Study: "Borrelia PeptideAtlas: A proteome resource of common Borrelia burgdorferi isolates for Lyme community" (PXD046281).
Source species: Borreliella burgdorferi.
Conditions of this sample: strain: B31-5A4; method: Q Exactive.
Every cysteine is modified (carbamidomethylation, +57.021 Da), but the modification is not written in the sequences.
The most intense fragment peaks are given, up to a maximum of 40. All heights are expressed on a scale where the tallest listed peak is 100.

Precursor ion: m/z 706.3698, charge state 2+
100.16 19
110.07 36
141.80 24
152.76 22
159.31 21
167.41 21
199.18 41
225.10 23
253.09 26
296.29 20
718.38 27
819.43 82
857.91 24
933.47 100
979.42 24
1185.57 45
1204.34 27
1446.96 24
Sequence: no confident match
Neutral mass: 1410.725 Da